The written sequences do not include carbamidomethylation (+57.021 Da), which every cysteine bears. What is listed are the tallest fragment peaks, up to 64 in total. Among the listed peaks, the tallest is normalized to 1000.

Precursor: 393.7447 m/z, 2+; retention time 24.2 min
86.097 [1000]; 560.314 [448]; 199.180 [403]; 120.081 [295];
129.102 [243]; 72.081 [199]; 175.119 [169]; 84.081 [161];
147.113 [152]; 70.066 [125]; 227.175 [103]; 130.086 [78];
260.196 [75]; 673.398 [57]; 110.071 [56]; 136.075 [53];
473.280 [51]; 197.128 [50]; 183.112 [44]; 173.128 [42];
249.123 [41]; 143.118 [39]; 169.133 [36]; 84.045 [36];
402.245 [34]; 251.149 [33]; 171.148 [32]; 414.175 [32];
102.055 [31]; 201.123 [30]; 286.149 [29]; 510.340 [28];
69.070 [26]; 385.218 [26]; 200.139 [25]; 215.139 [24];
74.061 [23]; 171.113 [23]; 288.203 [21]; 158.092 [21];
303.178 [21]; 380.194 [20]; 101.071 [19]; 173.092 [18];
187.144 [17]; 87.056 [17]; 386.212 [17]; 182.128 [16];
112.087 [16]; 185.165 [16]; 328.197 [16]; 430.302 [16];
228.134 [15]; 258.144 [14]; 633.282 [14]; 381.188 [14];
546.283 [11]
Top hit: ILSAVQR, probability 99%
Elemental formula: C34H63N11O10
Mass error: -1.4 ppm
Cleavages seen: 6 of 6
Protein match: Thioredoxin domain-containing protein (A0A7M7LMU8)
Protein positions: 206-212
Protein's organism: Nasonia vitripennis
Measured neutral mass: 785.475 Da
Residues whose order the peaks leave open: none
Peak assignments: y1 (175.119); y2 (303.178); y3 (402.245); y4 (473.280); y5 (560.314); y6 (673.398); b2 (227.175); y1-NH3 (158.092); y2-NH3 (286.149); y3-NH3 (385.218); y6-H2O²⁺ (328.197); a2 (199.180); int(AV-CO) (143.118); int(AV) (171.113); int(LS-CO) (173.128); int(LS-H2O) (183.112); int(VQ-CO) (200.139); int(LS) (201.123); int(VQ) (228.134); int(SAV) (258.144); V immonium (72.081); Q-NH3 immonium (84.045); L/I immonium (86.097); Q immonium (101.071); R-NH3 immonium (112.087)

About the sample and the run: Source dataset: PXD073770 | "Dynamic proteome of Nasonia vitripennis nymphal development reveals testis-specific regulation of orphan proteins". The material is from Nasonia vitripennis. The protease used was trypsin. Spectrometer: Q Exactive HF.